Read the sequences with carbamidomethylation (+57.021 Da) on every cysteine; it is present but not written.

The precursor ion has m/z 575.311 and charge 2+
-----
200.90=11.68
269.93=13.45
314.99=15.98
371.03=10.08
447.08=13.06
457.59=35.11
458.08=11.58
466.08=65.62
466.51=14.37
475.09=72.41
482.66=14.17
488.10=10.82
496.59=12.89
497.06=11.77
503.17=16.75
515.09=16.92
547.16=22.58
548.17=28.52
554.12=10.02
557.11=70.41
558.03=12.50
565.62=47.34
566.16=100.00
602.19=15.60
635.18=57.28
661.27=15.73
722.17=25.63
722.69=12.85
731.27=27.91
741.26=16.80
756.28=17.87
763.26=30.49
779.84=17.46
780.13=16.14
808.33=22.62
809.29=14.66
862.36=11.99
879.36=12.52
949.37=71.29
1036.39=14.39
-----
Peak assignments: 503.17 (y_5) | 731.27 (y_7) | 862.36 (y_8) | 949.37 (y_9) | 475.09 (y_9^2+) | 1036.39 (y_10) | 200.90 (b_2) | 269.93 (b_3-H2O) | 566.16 (prec-H2O^2+)
Possible sequences: {"LSSMDIAALTK": 0.95}
Elemental formula: C49H88N12O17S; Matched intensity: 33%; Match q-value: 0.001; Observed mass: 1148.607 Da

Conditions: Material from Rhizobium cf. leguminosarum was analysed. Conditions of this sample: material: whole cell lysate; treatment: sulfoquinovose. The proteins were cleaved with trypsin. Spectra were recorded on LTQ Orbitrap Elite using CID fragmentation. Expect fragment mass errors of up to 0.5 m/z.